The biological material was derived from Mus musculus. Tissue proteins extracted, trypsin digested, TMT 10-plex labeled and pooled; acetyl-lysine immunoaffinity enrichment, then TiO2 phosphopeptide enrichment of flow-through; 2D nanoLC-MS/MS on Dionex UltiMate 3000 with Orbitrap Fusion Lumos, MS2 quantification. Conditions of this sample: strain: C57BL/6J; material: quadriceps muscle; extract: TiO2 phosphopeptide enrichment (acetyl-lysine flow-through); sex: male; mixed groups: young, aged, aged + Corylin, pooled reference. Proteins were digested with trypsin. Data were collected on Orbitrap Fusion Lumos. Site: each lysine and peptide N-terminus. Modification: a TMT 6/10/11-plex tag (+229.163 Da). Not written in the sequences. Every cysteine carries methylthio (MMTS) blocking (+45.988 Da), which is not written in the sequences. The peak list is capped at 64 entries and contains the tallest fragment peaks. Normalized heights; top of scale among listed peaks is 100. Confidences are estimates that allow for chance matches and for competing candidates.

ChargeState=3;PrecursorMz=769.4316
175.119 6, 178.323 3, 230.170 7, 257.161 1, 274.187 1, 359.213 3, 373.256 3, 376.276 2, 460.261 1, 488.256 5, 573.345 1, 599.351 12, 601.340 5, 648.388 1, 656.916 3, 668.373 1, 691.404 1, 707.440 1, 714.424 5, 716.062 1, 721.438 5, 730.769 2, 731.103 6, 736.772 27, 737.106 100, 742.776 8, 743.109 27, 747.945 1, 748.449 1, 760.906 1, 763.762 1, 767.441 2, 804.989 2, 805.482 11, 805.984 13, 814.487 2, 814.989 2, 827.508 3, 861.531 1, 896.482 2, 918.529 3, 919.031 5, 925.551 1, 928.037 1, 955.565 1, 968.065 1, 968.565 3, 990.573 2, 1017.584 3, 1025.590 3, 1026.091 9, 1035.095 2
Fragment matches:
ion	m/z
y1 +R	175.119
y2 +V	274.187
y3 +V	373.256
y5 +PE	599.351
b1 +E	359.213
b2 +E	488.256
b3 +I	601.340
b4 +I	714.424
b5 +I	827.508
b6 +Q	955.565
b7²⁺ +K	656.916
b8²⁺ +E	721.438
y2-NH3	257.161
y6-H3PO4	668.373
y7-H3PO4	767.441
y8-H3PO4	896.482
y10-H3PO4²⁺	691.404
y11-H3PO4²⁺	747.945
y14-H3PO4²⁺	925.551
b10-H3PO4²⁺	805.482
b12-H3PO4²⁺	918.529
b13-H3PO4²⁺	968.065
a2	460.261
a3	573.345
parent-H3PO4³⁺	736.772
parent-NH3³⁺	763.762
whole tag	230.170
y11-H3PO4²⁺ isotope	748.449
b10-H3PO4²⁺ isotope	805.984
b12-H3PO4²⁺ isotope	919.031
Match: EEIIIQKEVS[+79.9663]PEVVR (prob. 0.99)
Modified residues: phosphorylation on S10
Formula: C94[13C]8H175N22[15N]2O33P
Theoretical neutral mass: 2305.2700 Da
Mass error: +1.3 ppm
Intensity explained: 42%
Cleavages seen: 12 of 14
Protein: Zinc finger CCCH domain-containing protein 13 (Zc3h13, E9Q784)
Precursor neutral mass: 2305.273 Da
Order taken from the database: V9-S10, P11-E12